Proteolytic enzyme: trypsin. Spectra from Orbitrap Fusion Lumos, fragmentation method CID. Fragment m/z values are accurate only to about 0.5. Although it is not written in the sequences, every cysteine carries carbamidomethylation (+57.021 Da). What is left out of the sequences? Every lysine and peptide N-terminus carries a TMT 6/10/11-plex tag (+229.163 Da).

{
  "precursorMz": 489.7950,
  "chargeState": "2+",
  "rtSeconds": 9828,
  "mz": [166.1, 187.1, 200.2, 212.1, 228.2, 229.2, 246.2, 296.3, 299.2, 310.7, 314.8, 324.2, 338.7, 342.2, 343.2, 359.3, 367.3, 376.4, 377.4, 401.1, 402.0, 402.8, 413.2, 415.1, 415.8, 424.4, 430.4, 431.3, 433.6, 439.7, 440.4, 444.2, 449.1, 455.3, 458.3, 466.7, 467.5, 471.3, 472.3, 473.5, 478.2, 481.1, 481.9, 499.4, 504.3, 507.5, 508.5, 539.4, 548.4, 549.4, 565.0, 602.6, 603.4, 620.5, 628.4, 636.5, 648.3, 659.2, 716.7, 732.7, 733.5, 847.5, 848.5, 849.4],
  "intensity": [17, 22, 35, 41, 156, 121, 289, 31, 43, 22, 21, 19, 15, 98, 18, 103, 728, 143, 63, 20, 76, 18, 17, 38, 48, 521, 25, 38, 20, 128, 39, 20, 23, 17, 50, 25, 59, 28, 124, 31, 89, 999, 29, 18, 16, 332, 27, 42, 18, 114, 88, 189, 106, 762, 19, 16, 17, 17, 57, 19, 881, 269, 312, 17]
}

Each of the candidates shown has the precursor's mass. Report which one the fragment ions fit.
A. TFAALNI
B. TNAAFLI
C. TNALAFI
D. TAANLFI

The answer is TFAALNI, option A. b and y ions matched to peaks: 9 for A, 2 for B, 2 for C and 4 for D.

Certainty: high
Identified fragments: precursor-H2O++ 481.1; b5+ 733.5; b4+ 620.5; y2+ 246.2; b6+ 847.5; b4-H2O+ 602.6; y2-H2O+ 228.2; b3+ 549.4; y3+ 359.3; y3-NH3+ 342.2; b2+ 478.2; y4+ 430.4